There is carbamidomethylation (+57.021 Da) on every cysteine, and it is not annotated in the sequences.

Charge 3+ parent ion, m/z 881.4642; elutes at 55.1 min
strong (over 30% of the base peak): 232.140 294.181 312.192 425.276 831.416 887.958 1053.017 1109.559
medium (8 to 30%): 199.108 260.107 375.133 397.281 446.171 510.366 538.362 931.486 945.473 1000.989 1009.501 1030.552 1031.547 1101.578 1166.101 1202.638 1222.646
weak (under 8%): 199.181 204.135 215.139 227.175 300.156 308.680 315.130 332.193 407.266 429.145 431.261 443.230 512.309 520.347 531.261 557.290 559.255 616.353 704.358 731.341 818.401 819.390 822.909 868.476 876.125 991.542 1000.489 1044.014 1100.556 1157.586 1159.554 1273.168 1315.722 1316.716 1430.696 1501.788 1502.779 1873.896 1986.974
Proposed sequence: PTLLLSQDLPSLNYTTPGDRLDGR [99%]
Modified residues: none
Error: -0.1 ppm
Explained intensity: 76%
Bond coverage: 12 of 23
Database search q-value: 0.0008
Protein: Metalloprotease slr1322 (slr1322, P74002)
Residues: 3-26
Protein's organism: Synechocystis sp.
Order not fixed by the main ion series: P10-T16, P17-D19, R20-D22, G23-R24
Annotated peaks:
199.108: b_2
199.181: int LL-CO
215.139: int TL
227.175: int LL
232.140: y_2
294.181: b_3-H2O
300.156: int TTP
308.680: y_5++
312.192: b_3
397.281: a_4
407.266: b_4-H2O
425.276: b_4
443.230: y_8++
510.366: a_5
520.347: b_5-H2O
538.362: b_5
616.353: y_5
822.909: y_15-NH3++
831.416: y_15++
868.476: b_8
887.958: y_16++
945.473: y_17++
1000.489: y_18-H2O++
1000.989: y_18-NH3++
1009.501: y_18++
1044.014: y_19-H2O++
1053.017: y_19++
1100.556: y_20-H2O++
1109.559: y_20++
1157.586: y_21-NH3++
1166.101: y_21++
1222.646: y_22++
1273.168: y_23++

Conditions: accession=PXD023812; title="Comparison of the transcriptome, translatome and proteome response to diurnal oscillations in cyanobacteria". The material is from Synechocystis sp. PCC 6803 substr. GT-I. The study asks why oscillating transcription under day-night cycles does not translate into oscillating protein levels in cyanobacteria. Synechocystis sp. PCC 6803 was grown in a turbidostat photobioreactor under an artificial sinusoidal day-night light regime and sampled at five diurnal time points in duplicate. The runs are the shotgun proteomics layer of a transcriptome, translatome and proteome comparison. The digestion used trypsin. Spectra were acquired by HCD fragmentation; the instrument was Q Exactive HF.